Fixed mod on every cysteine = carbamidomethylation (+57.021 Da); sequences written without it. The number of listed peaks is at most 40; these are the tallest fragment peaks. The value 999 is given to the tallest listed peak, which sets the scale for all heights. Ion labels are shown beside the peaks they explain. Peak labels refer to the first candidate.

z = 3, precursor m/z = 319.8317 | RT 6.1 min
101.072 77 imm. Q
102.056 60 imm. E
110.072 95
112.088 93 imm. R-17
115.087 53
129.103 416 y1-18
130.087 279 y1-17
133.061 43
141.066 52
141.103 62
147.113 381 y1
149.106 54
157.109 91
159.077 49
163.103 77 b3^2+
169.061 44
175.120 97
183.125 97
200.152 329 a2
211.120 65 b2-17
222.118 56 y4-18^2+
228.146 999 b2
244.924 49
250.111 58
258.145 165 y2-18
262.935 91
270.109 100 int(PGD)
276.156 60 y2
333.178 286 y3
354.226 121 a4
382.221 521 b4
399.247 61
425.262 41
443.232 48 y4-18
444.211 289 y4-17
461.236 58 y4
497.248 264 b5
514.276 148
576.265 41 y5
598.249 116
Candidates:
1. RAPGDQGEK | 99%
Mods: none | Calculated monoisotopic mass: 956.4676 Da | Intensity explained: 79% | Protein match: Cell surface glycoprotein MUC18 (MCAM, P43121) | Species: Homo sapiens | Neutral mass: 956.473 Da

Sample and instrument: This sample is of Homo sapiens origin. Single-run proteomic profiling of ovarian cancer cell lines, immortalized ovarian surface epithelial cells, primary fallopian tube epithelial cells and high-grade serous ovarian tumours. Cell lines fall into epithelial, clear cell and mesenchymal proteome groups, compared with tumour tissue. Conditions of this sample: material: cell line; strain: TYKNU. Proteins were proteolysed with trypsin. Ion dissociation was performed by HCD.